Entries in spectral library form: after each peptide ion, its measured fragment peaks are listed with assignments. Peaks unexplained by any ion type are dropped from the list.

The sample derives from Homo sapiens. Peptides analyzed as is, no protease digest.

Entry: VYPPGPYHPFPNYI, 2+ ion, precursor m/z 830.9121
184.1070=2 internal PN-CO
212.1028=15 internal PN
235.1440=18 a2
252.1341=2 internal PPG
263.1393=13 b2
295.1644=7 y2
375.1663=17 internal PNY
409.2105=3 y3
488.2507=3 y4-H2O
489.2354=3 y4-NH3
506.2614=34 y4
512.2504=2 internal PPGPY
552.2584=6 internal PGPYH
619.2853=2 internal PFPNY
642.8079=2 y11-NH3 2+
649.3092=40 internal PPGPYH
651.3179=7 y11 2+
750.3823=16 y6
893.4294=92 b8-H2O
1204.5803=3 y10
1301.6394=30 y11
1381.6578=10 y12-NH3
1398.6743=100 y12
Conf.: very high

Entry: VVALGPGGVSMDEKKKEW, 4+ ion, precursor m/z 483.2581
171.1495=29 a2
199.1450=10 b2
341.2187=8 internal VALG
424.2372=9 y6 2+
440.2866=15 b5
462.2325=6 y3
590.3262=10 y4
668.8353=11 y11 2+
718.4209=9 y5
745.8674=20 y13 2+
847.4656=12 y6
1180.5665=100 y9
1393.6772=99 y12
1490.7336=61 y13
1547.7451=56 y14
Conf.: very high

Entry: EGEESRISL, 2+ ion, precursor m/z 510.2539
132.1022=45 y1
159.0781=7 a2
169.0610=31 b2-H2O
187.0718=18 b2
201.1236=18 y2-H2O
219.1342=47 y2
298.1031=28 b3-H2O
357.2236=7 internal SRI
488.3207=20 y4
575.3523=100 y5
670.2783=54 b6-H2O
704.3942=89 y6
783.3688=24 b7-H2O
833.4354=18 y7
870.3959=20 b8-H2O
871.3840=11 b8-NH3
890.4550=22 y8
Conf.: very high

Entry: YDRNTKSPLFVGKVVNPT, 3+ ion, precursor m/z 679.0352
217.1183=94 y2
298.1769=15 internal SPL
424.2035=9 b7-H2O 2+
433.2112=17 b7 2+
538.2819=14 b9 2+
611.8124=8 b10 2+
650.2911=8 b5
661.3436=11 b11 2+
673.3724=11 p-NH3 3+
714.4158=16 y7
753.9075=13 b13 2+
778.3831=35 b6
803.4385=18 b14 2+
813.4860=13 y8
847.3980=9 b7-H2O
865.4124=21 b7
960.5577=10 y9
1587.8584=20 b14-H2O
1704.9357=64 b15
1818.9888=100 b16
Conf.: very high